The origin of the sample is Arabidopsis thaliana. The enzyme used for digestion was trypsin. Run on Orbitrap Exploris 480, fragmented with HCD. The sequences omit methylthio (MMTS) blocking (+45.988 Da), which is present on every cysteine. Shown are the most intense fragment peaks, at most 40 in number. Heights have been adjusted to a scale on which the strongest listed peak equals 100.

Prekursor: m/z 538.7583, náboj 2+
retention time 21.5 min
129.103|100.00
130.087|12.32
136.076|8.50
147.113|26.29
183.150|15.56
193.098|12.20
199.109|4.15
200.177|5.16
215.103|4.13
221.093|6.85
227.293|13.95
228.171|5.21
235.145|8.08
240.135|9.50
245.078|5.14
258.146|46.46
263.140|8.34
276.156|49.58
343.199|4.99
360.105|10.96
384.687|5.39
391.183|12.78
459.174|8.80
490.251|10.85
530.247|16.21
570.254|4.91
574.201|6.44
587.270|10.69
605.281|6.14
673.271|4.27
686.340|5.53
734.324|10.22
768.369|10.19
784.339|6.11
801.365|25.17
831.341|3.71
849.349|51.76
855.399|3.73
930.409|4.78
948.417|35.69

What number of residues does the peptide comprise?
9 residues.

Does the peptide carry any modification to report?
No reportable modification.

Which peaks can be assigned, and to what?
- 129.10: y_1-H2O
- 130.09: y_1-NH3
- 147.11: y_1
- 200.18: a_2
- 215.10: int. VD
- 228.17: b_2
- 245.08: int. DE
- 258.15: y_2-H2O
- 276.16: y_2
- 343.20: b_3
- 360.11: int. DED
- 391.18: y_3
- 459.17: int. VDED
- 490.25: y_4
- 530.25: prec-NH3^2+
- 587.27: b_5
- 605.28: y_5
- 686.34: b_6
- 734.32: y_6
- 784.34: b_7-NH3
- 801.37: b_7
- 831.34: y_7-H2O
- 849.35: y_7
- 930.41: b_8
- 948.42: y_8

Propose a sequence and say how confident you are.
KVDEDVDEK
Estimated probability: 0.99

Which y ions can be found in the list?
y1, y2, y3, y4, y5, y6, y7 and y8.

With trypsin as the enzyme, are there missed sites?
Cleavage was missed after K1, for a total of 1.

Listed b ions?
b2, b3, b5, b6, b7 and b8.